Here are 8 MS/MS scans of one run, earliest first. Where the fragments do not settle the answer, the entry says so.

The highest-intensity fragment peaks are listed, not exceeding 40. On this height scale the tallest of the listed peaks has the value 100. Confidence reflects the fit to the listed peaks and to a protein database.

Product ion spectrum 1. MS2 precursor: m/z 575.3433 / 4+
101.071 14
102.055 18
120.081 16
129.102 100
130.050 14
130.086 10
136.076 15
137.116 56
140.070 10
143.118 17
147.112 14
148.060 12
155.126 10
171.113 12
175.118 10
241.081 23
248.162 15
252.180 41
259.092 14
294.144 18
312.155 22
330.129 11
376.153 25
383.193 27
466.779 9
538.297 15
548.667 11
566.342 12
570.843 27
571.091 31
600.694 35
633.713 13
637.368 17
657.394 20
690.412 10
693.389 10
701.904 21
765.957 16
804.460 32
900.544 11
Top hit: QTVAVGVIKNVEKKSGGAGKVTK
Confidence in the match: very high, 99%
Competing matches: none in contention
Peak labels: 147.112 is y1 | 248.162 is y2 | 804.460 is y9 | 466.779 is y10++ | 701.904 is y14++ | 765.957 is y15++ | 548.667 is y16+++ | 900.544 is y18++ | 600.694 is y18+++ | 633.713 is y19+++ | 657.394 is y20+++ | 690.412 is y21+++ | 129.102 is y1-H2O | 130.086 is y1-NH3 | 693.389 is y14-NH3++ | 312.155 is b3-NH3 | 383.193 is b4-NH3 | 538.297 is b6-H2O | 637.368 is b7-H2O | 101.071 is a1 | 570.843 is precursor-H2O++++ | 571.091 is precursor-NH3++++ | 143.118 is internal VA-CO | 171.113 is internal VA | 102.055 is E immonium

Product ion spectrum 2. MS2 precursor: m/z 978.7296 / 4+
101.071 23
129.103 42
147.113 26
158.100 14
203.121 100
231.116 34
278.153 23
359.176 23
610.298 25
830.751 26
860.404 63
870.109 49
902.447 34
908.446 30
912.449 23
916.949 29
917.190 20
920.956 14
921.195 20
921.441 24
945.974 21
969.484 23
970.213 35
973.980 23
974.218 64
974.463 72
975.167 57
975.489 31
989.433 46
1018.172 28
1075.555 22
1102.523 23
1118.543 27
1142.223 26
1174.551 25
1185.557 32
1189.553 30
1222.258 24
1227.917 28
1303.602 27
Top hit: MVQEAEKYKAEDEKQRDKVSSKNSLESYAFNMK picked at isotope +1
Confidence in the match: moderate, 80%
Competing matches: MVQEAEKYKAEDEKQ(+0.98)RDKVSSKNSLESYAFNMK (very low, 5%)
Either deamidation, or the instrument picked a heavier isotope.
Peak labels under the best match: 147.113 is y1 | 278.153 is y2 | 610.298 is y5 | 860.404 is y7 | 989.433 is y8 | 1102.523 is y9 | 1189.553 is y10 | 1303.602 is y11 | 916.949 is y16++ | 974.463 is y17++ | 920.956 is y31++++ | 231.116 is b2 | 359.176 is b3 | 870.109 is b22+++ | 129.103 is y1-H2O | 908.446 is y16-NH3++ | 203.121 is a2 | 973.980 is precursor-H2O++++ | 974.218 is precursor-NH3++++ | 101.071 is Q immonium

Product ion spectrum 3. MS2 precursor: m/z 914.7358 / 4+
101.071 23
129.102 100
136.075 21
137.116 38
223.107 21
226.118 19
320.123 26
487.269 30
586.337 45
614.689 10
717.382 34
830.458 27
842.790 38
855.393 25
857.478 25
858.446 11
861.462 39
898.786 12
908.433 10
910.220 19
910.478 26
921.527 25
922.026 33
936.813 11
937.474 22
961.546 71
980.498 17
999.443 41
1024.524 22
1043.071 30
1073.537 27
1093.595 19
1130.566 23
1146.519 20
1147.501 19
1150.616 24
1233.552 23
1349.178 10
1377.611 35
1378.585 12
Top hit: AGVKMVMIQDGPQNTGADKPLRITGDPYKVQQAK picked at isotope +1
Confidence in the match: high, 90%
Competing matches: none in contention
Peak labels: 961.546 is y8 | 857.478 is y15++ | 921.527 is y16++ | 614.689 is y16+++ | 1043.071 is y19++ | 1093.595 is y20++ | 1150.616 is y21++ | 861.462 is y24+++ | 1349.178 is y25++ | 487.269 is b5 | 586.337 is b6 | 717.382 is b7 | 830.458 is b8 | 1073.537 is b10 | 1130.566 is b11 | 898.786 is b26+++ | 129.102 is y1-H2O | 101.071 is a2 | 910.220 is precursor-NH3++++ | 226.118 is internal PQ | 136.075 is Y immonium | 910.478 is precursor-NH3++++ M+1 | 922.026 is y16++ M+1

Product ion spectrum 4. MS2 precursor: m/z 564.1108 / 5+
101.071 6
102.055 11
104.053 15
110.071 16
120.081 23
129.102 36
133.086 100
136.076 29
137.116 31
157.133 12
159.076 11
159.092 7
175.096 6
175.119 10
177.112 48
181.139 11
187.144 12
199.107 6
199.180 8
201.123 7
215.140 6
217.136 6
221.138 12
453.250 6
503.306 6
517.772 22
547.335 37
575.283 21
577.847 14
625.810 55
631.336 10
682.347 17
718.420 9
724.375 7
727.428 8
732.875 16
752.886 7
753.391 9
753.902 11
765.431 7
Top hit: LKRLGIEKTDPTTLTDEEINRFAR
Confidence in the match: high, 90%
Competing matches: none in contention
Peak labels: 175.119 is y1 | 453.250 is y7++ | 517.772 is y8++ | 575.283 is y9++ | 625.810 is y10++ | 682.347 is y11++ | 732.875 is y12++ | 577.847 is b10++ | 727.428 is b13++ | 718.420 is b13-H2O++ | 102.055 is E immonium | 120.081 is F immonium

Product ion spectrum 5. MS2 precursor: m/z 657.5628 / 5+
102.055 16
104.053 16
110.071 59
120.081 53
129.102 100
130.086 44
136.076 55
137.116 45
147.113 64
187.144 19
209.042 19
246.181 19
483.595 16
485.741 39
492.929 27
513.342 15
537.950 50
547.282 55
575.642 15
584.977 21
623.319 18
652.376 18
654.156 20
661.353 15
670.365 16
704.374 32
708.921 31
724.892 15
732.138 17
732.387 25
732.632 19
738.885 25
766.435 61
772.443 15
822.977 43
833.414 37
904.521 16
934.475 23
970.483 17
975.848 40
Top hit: FLRASEEHLKQHYIDLKDRPFFPGLVK
Confidence in the match: very high, 99%
Competing matches: none in contention
Peak labels: 147.113 is y1 | 246.181 is y2 | 513.342 is y5 | 904.521 is y8 | 652.376 is y11++ | 708.921 is y12++ | 766.435 is y13++ | 822.977 is y14++ | 704.374 is b6 | 833.414 is b7 | 485.741 is b8++ | 670.365 is b11++ | 738.885 is b12++ | 492.929 is b12+++ | 547.282 is b13+++ | 584.977 is b14+++ | 934.475 is b15++ | 623.319 is b15+++ | 975.848 is b24+++ | 129.102 is y1-H2O | 130.086 is y1-NH3 | 661.353 is b11-H2O++ | 654.156 is precursor-NH3^5 | 102.055 is E immonium | 110.071 is H immonium | 120.081 is F immonium | 136.076 is Y immonium

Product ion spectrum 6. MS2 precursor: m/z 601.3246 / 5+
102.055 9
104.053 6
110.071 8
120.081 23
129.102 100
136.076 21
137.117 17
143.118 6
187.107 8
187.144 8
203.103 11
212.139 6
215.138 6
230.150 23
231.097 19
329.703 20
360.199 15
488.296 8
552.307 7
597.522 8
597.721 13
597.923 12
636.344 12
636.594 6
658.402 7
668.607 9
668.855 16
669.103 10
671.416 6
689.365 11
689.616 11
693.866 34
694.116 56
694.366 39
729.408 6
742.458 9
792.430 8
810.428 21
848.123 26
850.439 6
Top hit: TKTEISEMNRNISRLQAEIEGLKGQR picked at isotope +1
Confidence in the match: low, 60%
Competing matches: none in contention
Peak labels: 360.199 is y3 | 488.296 is y4 | 658.402 is y6 | 329.703 is y6++ | 810.428 is y21+++ | 848.123 is y22+++ | 230.150 is b2 | 212.139 is b2-H2O | 597.522 is precursor-H2O^5 | 597.721 is precursor-NH3^5 | 102.055 is E immonium | 104.053 is M immonium | 597.923 is precursor-NH3^5 M+1

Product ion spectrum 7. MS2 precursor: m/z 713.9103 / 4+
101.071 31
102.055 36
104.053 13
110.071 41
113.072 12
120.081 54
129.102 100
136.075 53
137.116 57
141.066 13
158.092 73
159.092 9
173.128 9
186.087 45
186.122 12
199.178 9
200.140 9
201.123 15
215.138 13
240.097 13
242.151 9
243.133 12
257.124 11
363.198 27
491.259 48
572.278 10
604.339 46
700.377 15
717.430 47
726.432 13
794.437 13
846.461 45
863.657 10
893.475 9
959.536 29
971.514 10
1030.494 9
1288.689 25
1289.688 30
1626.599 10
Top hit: NAAGALDLLKELKNIPMTLELLQSTR
Confidence in the match: high, 90%
Competing matches: none in contention
Peak labels: 363.198 is y3 | 491.259 is y4 | 604.339 is y5 | 717.430 is y6 | 846.461 is y7 | 959.536 is y8 | 1288.689 is y11 | 186.087 is b2 | 257.124 is b3 | 240.097 is b3-NH3 | 158.092 is a2 | 215.138 is internal TL | 242.151 is internal LQ | 243.133 is internal EL | 101.071 is Q immonium | 102.055 is E immonium | 104.053 is M immonium | 1289.688 is y11 M+1

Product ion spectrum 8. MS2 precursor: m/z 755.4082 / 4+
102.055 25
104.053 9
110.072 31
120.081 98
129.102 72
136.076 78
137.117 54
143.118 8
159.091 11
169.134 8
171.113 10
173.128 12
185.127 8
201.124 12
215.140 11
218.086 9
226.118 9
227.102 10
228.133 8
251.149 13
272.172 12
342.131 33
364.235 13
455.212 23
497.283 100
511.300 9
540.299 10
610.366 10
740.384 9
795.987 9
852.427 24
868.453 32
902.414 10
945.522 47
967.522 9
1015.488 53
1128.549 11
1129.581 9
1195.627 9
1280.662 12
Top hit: LHLFPDEYIPEDILKNLVEELPQPR picked at isotope +1
Confidence in the match: high, 90%
Competing matches: none in contention
Peak labels: 272.172 is y2 | 497.283 is y4 | 610.366 is y5 | 868.453 is y7 | 967.522 is y8 | 945.522 is y16++ | 251.149 is b2 | 364.235 is b3 | 511.300 is b4 | 852.427 is b7 | 1015.488 is b8 | 1195.627 is b20-H2O++ | 226.118 is internal PQ | 227.102 is internal PE | 228.133 is internal NL | 342.131 is internal PDE | 455.212 is internal IPED | 102.055 is E immonium | 110.072 is H immonium | 120.081 is F immonium | 136.076 is Y immonium

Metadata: The sample is from Homo sapiens. The digestion used trypsin. Fragmentation = HCD.